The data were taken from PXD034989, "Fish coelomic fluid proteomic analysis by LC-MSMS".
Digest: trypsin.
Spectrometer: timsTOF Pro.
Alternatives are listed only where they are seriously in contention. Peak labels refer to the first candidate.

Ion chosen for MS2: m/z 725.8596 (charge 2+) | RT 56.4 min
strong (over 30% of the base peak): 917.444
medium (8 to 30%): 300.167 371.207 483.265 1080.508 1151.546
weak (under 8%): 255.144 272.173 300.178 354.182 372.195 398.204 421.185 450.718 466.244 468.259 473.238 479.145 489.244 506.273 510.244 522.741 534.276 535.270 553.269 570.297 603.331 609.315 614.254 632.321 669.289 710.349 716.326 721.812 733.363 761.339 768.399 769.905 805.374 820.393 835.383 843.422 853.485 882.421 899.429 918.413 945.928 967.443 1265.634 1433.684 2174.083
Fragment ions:
483.265	y4+
570.297	y5+
733.363	y6+
820.393	y7+
917.444	y8+
1080.508	y9+
1151.546	y10+
300.167	b2+
371.207	b3+
534.276	b4+
466.244	y4-NH3+
553.269	y5-NH3+
899.429	y8-H2O+
450.718	y8-NH3++
272.173	a2+
506.273	a4+
Ranking:
1. WLAYPSYSPPNR (confidence 95%)
2. WLAYPSYSPNPR (confidence 5%)
These differ by one swap of neighbours.
PTMs: none | Molecular formula: C69H95N17O18 | Theoretical neutral mass: 1449.7041 Da | Mass error: +0.4 ppm | Observed mass: 1449.705 Da